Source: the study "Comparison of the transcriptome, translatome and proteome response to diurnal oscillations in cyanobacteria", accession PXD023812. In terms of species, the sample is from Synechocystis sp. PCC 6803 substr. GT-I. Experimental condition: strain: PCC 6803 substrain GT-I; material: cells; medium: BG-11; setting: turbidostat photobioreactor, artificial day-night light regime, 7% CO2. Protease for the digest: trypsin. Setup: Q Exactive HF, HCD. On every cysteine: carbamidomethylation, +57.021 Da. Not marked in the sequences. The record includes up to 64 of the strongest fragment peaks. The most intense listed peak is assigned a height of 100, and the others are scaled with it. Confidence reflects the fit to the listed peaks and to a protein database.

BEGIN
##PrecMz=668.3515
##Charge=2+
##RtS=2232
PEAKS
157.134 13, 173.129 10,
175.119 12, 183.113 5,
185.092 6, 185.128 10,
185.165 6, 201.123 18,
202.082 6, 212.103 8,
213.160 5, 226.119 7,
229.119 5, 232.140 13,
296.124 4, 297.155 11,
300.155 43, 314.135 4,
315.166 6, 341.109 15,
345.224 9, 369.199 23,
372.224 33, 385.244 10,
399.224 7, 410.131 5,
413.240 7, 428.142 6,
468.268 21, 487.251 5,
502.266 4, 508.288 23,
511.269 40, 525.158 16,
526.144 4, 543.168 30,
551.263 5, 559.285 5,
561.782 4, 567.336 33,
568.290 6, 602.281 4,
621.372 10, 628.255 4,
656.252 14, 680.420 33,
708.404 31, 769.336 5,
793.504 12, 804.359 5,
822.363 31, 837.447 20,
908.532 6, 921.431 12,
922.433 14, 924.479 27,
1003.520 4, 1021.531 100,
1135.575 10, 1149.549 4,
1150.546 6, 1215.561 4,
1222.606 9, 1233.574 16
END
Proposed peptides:
1) LSNPSESIYLGR 99%
Elemental formula: C58H94N16O20; Monoisotopic mass: 1334.6830 Da; Source protein: Chaperone protein ClpB 2 (clpB2, P74361); Protein positions: 76-87; Species: Synechocystis sp.; Residues whose order the peaks leave open: none
Assignments: 173.129 is a2, 175.119 is y1, 183.113 is b2-H2O, 185.092 is int. PS, 201.123 is b2, 202.082 is int. SN, 212.103 is int. NP, 232.140 is y2, 296.124 is int. PSE-H2O, 297.155 is b3-H2O, 314.135 is int. PSE, 315.166 is b3, 345.224 is y3, 502.266 is y9-H2O++, 508.288 is y4, 511.269 is y9++, 559.285 is y10-H2O++, 568.290 is y10++, 621.372 is y5, 708.404 is y6, 837.447 is y7, 924.479 is y8, 1003.520 is y9-H2O, 1021.531 is y9, 1135.575 is y10, 1222.606 is y11